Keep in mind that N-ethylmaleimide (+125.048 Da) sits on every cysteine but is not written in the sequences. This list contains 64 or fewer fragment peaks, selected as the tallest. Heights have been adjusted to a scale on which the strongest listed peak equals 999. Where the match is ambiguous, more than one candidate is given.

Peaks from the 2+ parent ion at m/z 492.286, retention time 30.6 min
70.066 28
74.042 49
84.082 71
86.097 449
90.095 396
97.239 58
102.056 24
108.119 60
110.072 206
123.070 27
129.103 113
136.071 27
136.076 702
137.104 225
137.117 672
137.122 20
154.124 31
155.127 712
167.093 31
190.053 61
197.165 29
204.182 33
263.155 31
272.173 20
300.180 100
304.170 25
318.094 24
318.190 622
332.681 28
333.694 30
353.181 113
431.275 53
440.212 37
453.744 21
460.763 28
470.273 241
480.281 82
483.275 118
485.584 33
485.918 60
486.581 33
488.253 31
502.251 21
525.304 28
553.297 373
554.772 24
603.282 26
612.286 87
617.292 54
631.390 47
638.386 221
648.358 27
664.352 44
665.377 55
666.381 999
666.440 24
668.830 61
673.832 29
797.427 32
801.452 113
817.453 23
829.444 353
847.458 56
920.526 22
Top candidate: R(+10.01)ADSLIYK(+8.01) (prob. 99%)
Mods: a heavy SILAC label on R1 and a heavy SILAC label on K8
Explained intensity: 68%
Bonds covered: 6 of 7
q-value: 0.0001
Taxon: Drosophila melanogaster
Fragment assignments: Imm-L/I 86.097; Imm-Y 136.076; y1-18 137.117; y1 155.127; y2-18 300.180; y2 318.190; b6^2 333.694; b3 353.181; y3 431.275; b4 440.212; p-18^2 483.275; a5 525.304; b5 553.297; y5 631.390; a6 638.386; b6 666.381; a7 801.452; y7 817.453; b7 829.444

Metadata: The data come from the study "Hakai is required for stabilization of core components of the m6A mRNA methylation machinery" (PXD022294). Sample species: Drosophila melanogaster. The study asks how the E3 ubiquitin ligase Hakai contributes to the m6A mRNA methyltransferase complex in Drosophila S2R+ cells. Proteome analyses compared Hakai-depleted cells with lacZ dsRNA control cells using SILAC forward and reverse label swaps, and label-free proteomes were acquired for control knockdowns. Sample conditions: strain: S2R+; material: cells; silac mix: Hakai knockdown (heavy) vs lacZ control knockdown (light), forward. The digesting enzyme was trypsin. Which instrument and fragmentation? Q Exactive Plus and HCD.